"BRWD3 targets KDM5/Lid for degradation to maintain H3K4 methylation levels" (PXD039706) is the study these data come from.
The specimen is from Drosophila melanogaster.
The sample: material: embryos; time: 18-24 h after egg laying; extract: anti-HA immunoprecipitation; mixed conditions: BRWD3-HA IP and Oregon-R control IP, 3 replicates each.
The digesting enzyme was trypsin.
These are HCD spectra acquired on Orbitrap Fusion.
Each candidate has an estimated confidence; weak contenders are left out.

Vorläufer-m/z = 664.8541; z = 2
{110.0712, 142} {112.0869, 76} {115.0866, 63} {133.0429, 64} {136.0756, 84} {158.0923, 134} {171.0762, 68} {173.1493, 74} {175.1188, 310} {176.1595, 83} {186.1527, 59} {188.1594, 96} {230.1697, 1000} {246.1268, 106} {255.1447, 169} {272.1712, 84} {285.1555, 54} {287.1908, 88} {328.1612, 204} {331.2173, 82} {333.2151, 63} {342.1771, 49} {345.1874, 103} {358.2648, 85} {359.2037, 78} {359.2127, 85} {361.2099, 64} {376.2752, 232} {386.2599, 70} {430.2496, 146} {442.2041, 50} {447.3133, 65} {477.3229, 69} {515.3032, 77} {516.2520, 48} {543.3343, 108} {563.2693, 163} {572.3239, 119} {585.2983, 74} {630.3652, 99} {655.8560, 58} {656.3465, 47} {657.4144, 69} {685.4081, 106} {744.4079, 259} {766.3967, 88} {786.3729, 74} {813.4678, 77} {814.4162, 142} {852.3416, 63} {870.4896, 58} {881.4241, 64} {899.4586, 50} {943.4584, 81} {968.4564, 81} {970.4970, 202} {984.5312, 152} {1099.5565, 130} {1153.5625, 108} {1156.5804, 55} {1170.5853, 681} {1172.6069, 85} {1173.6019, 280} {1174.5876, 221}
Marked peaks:
112.0869 → immonium R-NH3
158.0923 → y1-NH3+
175.1188 → y1+
230.1697 → tag ion
255.1447 → y2-NH3+
272.1712 → y2+
331.2173 → a1+
342.1771 → y3-NH3+
359.2037 → y3+
359.2127 → b1+
430.2496 → b2+
543.3343 → b3+
585.2983 → y5+
630.3652 → b4+
656.3465 → precursor-NH3++
744.4079 → b5+
786.3729 → y7+
899.4586 → y8+
970.4970 → b7+
Best candidate: [+229.1629]-EAISNPESPR
Confidence in the match: very strong, 99%
Also possible: none
Modified residues: a TMT 6/10/11-plex tag on the N-terminus
Molecular formula: C53[13C]4H94N15[15N]O20
Precursor mass error: +0.1 ppm
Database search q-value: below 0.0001
From protein: Serine protease ndl (ndl, P98159)
Species: Drosophila melanogaster
Precursor neutral mass: 1327.694 Da